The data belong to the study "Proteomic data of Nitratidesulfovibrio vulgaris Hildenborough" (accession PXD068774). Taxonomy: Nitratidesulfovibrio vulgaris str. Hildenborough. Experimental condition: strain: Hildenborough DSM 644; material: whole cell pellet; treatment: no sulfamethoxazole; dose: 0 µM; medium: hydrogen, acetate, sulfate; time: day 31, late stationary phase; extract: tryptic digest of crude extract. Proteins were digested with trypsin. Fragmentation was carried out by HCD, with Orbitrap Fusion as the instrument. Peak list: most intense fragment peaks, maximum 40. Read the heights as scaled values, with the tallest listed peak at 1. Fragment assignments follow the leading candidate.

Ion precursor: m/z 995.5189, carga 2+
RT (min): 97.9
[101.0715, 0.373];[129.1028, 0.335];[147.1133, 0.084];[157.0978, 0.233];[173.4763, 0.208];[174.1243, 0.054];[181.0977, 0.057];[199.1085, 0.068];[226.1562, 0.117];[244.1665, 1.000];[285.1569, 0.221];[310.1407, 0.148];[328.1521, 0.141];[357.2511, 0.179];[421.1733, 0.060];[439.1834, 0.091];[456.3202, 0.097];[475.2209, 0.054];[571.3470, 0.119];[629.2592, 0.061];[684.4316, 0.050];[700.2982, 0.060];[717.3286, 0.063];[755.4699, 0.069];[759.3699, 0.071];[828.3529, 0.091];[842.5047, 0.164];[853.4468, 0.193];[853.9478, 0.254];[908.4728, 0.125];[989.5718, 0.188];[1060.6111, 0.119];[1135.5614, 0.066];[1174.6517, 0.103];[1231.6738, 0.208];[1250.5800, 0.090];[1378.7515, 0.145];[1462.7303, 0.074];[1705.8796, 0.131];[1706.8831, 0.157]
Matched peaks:
mz,ion
101.0715,immonium Q
129.1028,a2
147.1133,y1
157.0978,b2
181.0977,internal PT-H2O
199.1085,internal PT
226.1562,y2-H2O
244.1665,y2
285.1569,b3
310.1407,internal PTE-H2O
328.1521,internal PTE
357.2511,y3
456.3202,y4
475.2209,internal PTEF
571.3470,y5
684.4316,y6
755.4699,y7
759.3699,b7
842.5047,y8
853.4468,y16++
853.9478,y16++ isotope
908.4728,y17-H2O++
989.5718,y9
1060.6111,y10
1174.6517,y11
1231.6738,y12
1378.7515,y13
1705.8796,y16
1706.8831,y16 isotope
First choice: GVQPTEFGNAFSAIDVIPK 99%
Share of listed intensity explained: 85% | Cleavages seen: 15 of 18 | Protein match: TonB-dependent receptor (DVU_0100, Q72FW3) | Position in protein: 152-170 | Protein's organism: Nitratidesulfovibrio vulgaris | Order not shown by the fragments: G1-V2, P4-E6